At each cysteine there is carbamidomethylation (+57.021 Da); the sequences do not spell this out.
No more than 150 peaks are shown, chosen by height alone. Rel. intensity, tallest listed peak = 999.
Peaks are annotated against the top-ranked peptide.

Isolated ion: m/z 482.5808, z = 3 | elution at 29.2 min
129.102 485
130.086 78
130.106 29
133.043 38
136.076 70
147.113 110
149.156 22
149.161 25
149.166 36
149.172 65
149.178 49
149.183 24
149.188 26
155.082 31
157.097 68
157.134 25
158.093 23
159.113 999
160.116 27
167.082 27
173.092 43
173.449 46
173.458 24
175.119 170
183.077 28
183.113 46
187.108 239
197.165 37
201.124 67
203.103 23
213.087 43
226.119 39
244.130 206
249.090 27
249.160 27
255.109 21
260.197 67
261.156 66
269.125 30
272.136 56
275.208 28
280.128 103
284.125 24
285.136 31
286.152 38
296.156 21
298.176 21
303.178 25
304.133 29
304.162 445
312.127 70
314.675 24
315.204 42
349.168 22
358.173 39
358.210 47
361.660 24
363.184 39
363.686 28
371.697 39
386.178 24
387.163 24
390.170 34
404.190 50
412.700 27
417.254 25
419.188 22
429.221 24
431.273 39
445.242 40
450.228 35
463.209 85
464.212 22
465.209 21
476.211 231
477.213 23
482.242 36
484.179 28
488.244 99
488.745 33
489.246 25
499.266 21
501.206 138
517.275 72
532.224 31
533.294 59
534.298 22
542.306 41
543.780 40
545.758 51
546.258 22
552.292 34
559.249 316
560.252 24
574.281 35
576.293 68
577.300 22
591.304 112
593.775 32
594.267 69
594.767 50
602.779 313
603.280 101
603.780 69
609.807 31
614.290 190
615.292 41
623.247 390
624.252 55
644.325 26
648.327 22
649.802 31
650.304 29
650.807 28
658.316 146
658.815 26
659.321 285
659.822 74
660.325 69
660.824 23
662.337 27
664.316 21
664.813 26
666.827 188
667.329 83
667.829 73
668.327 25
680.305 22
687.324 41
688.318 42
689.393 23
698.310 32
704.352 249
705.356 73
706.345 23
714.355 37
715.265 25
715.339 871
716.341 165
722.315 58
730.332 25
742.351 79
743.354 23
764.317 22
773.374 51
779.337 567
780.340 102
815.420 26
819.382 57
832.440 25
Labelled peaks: C(cam) immonium 133.043, y1-NH3 158.093, y1 175.119, y2-NH3 286.152, y2 303.178, b6-NH3++ 363.184, b6-NH3++ 13C 363.686, b6++ 371.697, y3 463.209, y3 13C 464.212, y7++ 488.244, y7++ 13C 488.745, y7++ 13C2 489.246, y8++ 545.758, y8++ 13C 546.258, y4 576.293, y4 13C 577.300, y9-H2O++ 593.775, y9-NH3++ 594.267, y9-NH3++ 13C 594.767, y9++ 602.779, y9++ 13C 603.280, y9++ 13C2 603.780, y10++ 659.321, y10++ 13C 659.822, y10++ 13C2 660.325, y10++ 13C3 660.824, y5-NH3 687.324, y5 704.352, y5 13C 705.356, y6 819.382
First choice: KLNDRDQLCQR (very high, 99%)
Elemental formula: C57H100N22O20S | Calculated monoisotopic mass: 1444.7205 Da | Bond coverage: 10 of 10 | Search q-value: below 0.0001 | Protein match: Phosphoribosylaminoimidazole-succinocarboxamide synthase (purC, Q8REV1) | Location: 73-83 | Organism: Fusobacterium nucleatum | Neutral mass: 1444.721 Da | Residues the ladder does not order: none

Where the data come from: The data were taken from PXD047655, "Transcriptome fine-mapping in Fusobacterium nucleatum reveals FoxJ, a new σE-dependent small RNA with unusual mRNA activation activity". organism=Fusobacterium nucleatum subsp. nucleatum ATCC 23726. Sample conditions: strain: ATCC 23726; material: cells; genome: NZ_CP028109.1. Protease: trypsin. How were the spectra acquired? On Orbitrap Fusion, using HCD.